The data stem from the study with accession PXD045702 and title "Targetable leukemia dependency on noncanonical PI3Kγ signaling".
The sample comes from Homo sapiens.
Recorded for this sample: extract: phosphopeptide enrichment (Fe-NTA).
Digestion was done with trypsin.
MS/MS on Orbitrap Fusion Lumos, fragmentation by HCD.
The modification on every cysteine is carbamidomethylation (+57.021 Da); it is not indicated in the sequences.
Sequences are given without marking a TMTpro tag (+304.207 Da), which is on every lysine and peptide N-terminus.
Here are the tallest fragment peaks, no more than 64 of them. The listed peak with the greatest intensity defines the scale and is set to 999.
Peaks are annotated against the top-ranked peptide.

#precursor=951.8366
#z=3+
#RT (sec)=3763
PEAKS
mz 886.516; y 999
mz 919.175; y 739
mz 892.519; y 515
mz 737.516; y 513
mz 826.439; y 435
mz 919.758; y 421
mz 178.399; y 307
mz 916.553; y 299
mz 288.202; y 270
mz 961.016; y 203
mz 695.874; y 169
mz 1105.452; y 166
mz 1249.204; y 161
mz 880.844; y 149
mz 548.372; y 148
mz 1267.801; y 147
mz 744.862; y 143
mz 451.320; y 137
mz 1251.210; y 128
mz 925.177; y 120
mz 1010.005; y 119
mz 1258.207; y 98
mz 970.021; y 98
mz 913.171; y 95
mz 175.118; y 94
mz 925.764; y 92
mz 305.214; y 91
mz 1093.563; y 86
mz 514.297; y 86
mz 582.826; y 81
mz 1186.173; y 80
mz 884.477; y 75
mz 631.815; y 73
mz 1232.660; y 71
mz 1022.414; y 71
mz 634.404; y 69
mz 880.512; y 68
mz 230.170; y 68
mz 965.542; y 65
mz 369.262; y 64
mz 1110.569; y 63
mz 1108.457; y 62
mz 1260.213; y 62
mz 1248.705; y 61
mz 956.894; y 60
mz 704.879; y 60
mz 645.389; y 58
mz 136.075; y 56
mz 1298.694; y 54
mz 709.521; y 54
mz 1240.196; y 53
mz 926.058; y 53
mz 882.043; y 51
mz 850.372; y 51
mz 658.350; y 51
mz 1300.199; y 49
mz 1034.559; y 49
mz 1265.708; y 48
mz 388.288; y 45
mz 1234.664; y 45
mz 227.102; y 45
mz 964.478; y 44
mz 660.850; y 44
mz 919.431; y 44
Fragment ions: 919.175 is parent-H3PO4^3, 737.516 is b1, 826.439 is y8, 288.202 is y2, 695.874 is y13-H3PO4^2, 1267.801 is b7-H3PO4, 744.862 is y13^2, 1010.005 is y19-H3PO4^2, 175.118 is y1, 305.214 is whole tag, 514.297 is y4, 582.826 is y11-H3PO4^2, 631.815 is y11^2, 634.404 is b7-H3PO4^2, 965.542 is b12-H3PO4^2, 369.262 is b1^2, 709.521 is a1, 882.043 is b11-H3PO4^2, 658.350 is y6, 1234.664 is b18-H3PO4^2
Sequences that fit:
1. KPGPPLS[Phospho]PEIRS[Phospho]PAGSPELR (0.90)
Modifications: phosphorylation on S7 and phosphorylation on S12
Matched intensity: 37%
Cleavages seen: 8 of 19
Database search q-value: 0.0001
Source protein: Chromosome alignment-maintaining phosphoprotein 1 (CHAMP1, Q96JM3)
Species: Homo sapiens
Measured neutral mass: 2852.488 Da
Order not shown by the fragments: P2-S7, P8-E9, I10-S12, P13-A14, G15-S16, P17-E18